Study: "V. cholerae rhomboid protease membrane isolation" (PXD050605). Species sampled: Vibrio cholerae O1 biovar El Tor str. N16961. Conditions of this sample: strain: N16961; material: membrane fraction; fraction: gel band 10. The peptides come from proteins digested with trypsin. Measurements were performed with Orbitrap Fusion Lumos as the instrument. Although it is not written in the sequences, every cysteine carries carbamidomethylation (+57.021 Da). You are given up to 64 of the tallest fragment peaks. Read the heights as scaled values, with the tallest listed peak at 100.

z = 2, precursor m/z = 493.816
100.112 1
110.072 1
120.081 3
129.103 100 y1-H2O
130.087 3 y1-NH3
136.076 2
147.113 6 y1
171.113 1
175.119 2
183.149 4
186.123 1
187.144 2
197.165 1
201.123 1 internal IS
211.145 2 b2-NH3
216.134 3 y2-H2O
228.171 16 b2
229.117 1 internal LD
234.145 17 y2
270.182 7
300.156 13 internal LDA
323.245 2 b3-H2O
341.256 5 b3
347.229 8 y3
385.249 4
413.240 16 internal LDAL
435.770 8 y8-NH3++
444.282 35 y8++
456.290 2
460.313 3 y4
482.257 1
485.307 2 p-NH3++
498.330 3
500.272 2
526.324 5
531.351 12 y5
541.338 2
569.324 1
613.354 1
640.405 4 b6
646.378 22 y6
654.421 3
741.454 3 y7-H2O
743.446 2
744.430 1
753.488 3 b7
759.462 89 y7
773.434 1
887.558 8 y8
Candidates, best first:
1. VKLDALISK, almost certain
Modifications: none | Backbone bonds with an ion: 8 of 8 | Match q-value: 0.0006 | Protein match: Ribosomal RNA small subunit methyltransferase G (rsmG, Q9KNG5) | Position in protein: 6-14 | Taxon: Vibrio cholerae | Precursor neutral mass: 985.617 Da | Stretches of unproven order: none